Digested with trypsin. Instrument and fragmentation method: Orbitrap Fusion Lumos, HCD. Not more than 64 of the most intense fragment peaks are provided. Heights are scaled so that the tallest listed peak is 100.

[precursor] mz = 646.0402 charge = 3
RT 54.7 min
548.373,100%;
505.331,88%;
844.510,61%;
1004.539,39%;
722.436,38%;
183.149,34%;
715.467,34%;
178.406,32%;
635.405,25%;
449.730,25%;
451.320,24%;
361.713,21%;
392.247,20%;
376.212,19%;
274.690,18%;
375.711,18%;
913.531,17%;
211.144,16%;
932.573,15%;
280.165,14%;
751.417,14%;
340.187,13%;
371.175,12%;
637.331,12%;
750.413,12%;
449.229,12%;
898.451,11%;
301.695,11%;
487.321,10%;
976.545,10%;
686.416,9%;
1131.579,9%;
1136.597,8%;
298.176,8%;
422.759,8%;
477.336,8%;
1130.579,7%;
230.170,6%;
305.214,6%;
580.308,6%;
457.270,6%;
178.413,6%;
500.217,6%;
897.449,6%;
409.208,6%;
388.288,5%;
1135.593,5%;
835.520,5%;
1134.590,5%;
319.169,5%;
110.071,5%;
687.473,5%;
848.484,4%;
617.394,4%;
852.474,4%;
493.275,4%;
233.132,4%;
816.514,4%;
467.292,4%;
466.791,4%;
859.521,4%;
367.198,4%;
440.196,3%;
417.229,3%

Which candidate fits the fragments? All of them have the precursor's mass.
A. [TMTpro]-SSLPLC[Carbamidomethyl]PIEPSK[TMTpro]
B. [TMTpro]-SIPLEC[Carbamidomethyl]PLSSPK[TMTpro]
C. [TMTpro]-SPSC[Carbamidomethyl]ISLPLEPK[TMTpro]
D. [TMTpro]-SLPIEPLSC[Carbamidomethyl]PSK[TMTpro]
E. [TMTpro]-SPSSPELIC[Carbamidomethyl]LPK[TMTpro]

B, peptide [TMTpro]-SIPLEC[Carbamidomethyl]PLSSPK[TMTpro]. Per candidate, the matched b and y ions number 3 for A, 13 for B, 4 for C, 6 for D and 4 for E.

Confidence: secure, 99%
Fragment ions: y1 (451.320) | y2 (548.373) | y2++ (274.690) | y3 (635.405) | y4 (722.436) | y5 (835.520) | y6 (932.573) | y6++ (466.791) | b1 (392.247) | b2 (505.331) | b4 (715.467) | b5 (844.510) | b6 (1004.539) | y3-H2O (617.394) | b2-H2O (487.321) | a2 (477.336) | a4 (687.473) | a5 (816.514) | a6 (976.545) | int. IP-CO (183.149) | int. IP (211.144) | int. PLS-H2O (280.165) | int. PLS (298.176) | int. PLE (340.187) | int. C[Carbamidomethyl]PL (371.175) | int. PLEC[Carbamidomethyl] (500.217) | cleaved tag (305.214) | y6++ M+1 (467.292)